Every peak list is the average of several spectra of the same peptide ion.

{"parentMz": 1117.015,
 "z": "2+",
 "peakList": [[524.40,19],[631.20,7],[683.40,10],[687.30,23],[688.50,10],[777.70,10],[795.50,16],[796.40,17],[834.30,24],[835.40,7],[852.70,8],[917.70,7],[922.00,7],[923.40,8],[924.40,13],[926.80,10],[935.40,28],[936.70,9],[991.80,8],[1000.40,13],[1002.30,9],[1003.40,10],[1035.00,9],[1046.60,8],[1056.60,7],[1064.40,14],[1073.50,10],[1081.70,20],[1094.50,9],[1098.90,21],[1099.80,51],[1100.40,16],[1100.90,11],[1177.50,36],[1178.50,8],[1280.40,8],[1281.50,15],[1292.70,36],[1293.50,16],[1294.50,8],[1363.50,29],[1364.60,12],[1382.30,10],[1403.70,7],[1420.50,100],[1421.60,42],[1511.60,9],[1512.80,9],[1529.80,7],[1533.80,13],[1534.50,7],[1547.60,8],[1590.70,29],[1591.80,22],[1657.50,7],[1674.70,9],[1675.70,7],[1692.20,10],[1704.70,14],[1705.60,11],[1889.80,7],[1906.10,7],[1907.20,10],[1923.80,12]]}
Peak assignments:
| m/z | ion |
|---|---|
| 524.40 | y4 |
| 687.30 | y5 +Y |
| 834.30 | y6 +F |
| 935.40 | y7 +T |
| 1177.50 | y9 +NQ |
| 1292.70 | y10 +D |
| 1363.50 | y11 +A |
| 1420.50 | y12 +G |
| 1533.80 | y13 +L |
| 1590.70 | y14 +G |
| 1704.70 | y15 +N |
| 1056.60 | b10 |
| 1923.80 | b17 |
| 1046.60 | y8-NH3 |
| 1403.70 | y12-NH3 |
| 683.40 | b6-NH3 |
| 796.40 | b7-NH3 |
| 923.40 | b9-H2O |
| 924.40 | b9-NH3 |
| 1280.40 | b12-H2O |
| 1281.50 | b12-NH3 |
| 1529.80 | b14-NH3 |
| 835.40 | y6 iso1 |
| 1178.50 | y9 iso1 |
| 1293.50 | y10 iso1 |
| 1364.60 | y11 iso1 |
| 1421.60 | y12 iso1 |
| 1591.80 | y14 iso1 |
| 1705.60 | y15 iso1 |
Proposed peptide: FSFFNGLGADNQTFYDVYK (99%)
Mods: none
Cleavages seen: 12 of 18
Protein match: Protein arginine N-methyltransferase 2 (rmt2, Q10170)
Position in protein: 289-307
Stretches of unproven order: F1-F4, N11-Q12, D16-V17, Y18-K19

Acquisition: Sample origin: Schizosaccharomyces pombe. The data were collected using CID fragmentation. Fragments were measured at unit resolution, so match them within 0.5 m/z.